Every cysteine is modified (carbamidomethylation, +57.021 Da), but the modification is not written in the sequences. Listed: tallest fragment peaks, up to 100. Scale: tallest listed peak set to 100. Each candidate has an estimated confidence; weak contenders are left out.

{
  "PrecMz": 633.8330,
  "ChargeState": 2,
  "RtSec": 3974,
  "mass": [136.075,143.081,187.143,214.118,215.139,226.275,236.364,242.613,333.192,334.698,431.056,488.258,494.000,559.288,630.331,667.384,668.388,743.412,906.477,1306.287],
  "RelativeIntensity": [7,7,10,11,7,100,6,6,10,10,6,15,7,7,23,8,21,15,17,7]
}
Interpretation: AAAFYLAAGAANR (confidence 99%)
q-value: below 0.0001
Source protein: Acyl-coenzyme A oxidase (CHLRE_16g687350v5, A0A2K3CUM5)
Position in protein: 569-581
Taxon: Chlamydomonas reinhardtii
Neutral mass: 1265.651 Da
Stretches of unproven order: G9-R13
Peak annotations: 136.08 immonium Y, 143.08 b2, 214.12 b3, 488.26 y5, 559.29 y6, 630.33 y7, 743.41 y8, 906.48 y9

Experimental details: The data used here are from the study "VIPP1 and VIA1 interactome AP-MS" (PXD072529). The study covers Synechocystis sp. PCC 6803 and Chlamydomonas reinhardtii. Recorded for this sample: extract: co-immunoprecipitation eluate, in-gel trypsin digest. The sample was digested using trypsin. Fragmentation used: HCD.